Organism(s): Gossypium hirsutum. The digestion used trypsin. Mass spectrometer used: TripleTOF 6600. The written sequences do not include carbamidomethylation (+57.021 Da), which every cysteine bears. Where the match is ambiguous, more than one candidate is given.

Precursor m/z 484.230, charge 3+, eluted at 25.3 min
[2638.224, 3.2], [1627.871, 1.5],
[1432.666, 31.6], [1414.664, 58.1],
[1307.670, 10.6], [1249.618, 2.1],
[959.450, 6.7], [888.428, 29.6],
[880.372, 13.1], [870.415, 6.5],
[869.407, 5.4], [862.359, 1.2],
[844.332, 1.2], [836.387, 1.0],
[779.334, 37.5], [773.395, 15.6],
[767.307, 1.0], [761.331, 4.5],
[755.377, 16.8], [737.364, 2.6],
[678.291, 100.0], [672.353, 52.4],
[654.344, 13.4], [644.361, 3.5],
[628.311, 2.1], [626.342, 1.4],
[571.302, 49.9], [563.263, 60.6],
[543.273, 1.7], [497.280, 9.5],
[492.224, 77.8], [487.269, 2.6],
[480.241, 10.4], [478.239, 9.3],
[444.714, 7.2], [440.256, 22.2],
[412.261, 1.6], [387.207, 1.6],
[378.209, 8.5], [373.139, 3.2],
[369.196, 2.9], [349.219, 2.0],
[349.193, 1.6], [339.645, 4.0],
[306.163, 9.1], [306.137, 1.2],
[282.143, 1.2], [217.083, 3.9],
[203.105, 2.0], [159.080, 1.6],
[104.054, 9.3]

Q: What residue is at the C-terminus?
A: That is arginine (R).

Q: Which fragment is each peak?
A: {"y6": 678.29, "y4": 492.22, "y5": 563.26, "b6": 672.35, "b5": 571.30, "y7": 779.33, "b8": 888.43, "b4": 440.26, "b7-H2O": 755.38, "b7": 773.40, "b6-H2O": 654.34, "y8": 880.37, "b9++": 480.24, "imm(M)": 104.05, "y2": 306.16, "b8++": 444.71, "b9": 959.45, "b8-H2O": 870.42, "y7-H2O": 761.33, "y6++": 339.65, "int TD": 217.08, "b7++": 387.21, "y8-H2O": 862.36}

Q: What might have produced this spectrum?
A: SRPVMTTDAGEMR [near certain]

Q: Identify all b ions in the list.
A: b4, b5, b6, b7, b8 and b9.

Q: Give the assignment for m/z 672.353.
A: What appears at m/z 672.353 is b6, namely the first 6 residues (SRPVMT), charge 1+.

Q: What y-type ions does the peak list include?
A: y2, y4, y5, y6, y7 and y8.